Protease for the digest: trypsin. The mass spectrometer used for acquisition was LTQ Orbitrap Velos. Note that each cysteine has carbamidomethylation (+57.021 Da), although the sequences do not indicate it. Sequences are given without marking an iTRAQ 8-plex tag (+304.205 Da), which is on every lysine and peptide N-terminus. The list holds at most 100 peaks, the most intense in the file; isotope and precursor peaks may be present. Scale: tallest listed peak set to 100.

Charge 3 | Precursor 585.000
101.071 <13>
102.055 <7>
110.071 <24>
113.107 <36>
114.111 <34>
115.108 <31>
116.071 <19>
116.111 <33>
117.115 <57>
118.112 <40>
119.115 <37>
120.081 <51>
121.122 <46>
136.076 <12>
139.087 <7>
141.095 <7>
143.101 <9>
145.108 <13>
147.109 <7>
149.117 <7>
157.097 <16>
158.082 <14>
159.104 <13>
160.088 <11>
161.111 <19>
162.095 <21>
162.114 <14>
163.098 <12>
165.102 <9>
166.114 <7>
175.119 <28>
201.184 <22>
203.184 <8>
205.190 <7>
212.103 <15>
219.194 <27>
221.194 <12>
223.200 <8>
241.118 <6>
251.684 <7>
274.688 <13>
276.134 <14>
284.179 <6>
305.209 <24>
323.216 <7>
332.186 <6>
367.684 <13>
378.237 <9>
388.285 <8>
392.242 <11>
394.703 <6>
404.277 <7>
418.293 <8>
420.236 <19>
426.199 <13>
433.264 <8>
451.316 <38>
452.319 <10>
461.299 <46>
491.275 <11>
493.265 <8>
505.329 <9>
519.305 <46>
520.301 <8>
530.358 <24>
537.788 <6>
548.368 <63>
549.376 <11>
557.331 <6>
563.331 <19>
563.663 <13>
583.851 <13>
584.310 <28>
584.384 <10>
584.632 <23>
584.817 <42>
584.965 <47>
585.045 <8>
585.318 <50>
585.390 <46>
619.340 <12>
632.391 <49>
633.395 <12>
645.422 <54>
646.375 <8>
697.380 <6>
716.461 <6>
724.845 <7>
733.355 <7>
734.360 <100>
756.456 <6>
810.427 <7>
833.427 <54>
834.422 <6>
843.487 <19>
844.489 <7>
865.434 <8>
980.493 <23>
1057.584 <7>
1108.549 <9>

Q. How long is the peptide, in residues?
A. 10 residues in total.

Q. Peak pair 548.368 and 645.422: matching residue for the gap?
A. The gap comes to 97.054. The residue that fits is proline (P), residue mass 97.053.

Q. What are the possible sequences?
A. DAQDVFQPKP (99%)

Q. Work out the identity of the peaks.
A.
101.071  Q immonium
113.107  reporter ion
114.111  reporter ion
115.108  reporter ion
116.111  reporter ion
117.115  reporter ion
118.112  reporter ion
119.115  reporter ion
121.122  reporter ion
274.688  y2^2
305.209  tag ion
323.216  y3^2
392.242  a1
420.236  b1
491.275  b2
530.358  y2-H2O
548.368  y2
549.376  y2 M+1
619.340  b3
645.422  y3
734.360  b4
756.456  y4-NH3
833.427  b5
980.493  b6
1108.549  b7

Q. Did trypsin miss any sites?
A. No, none.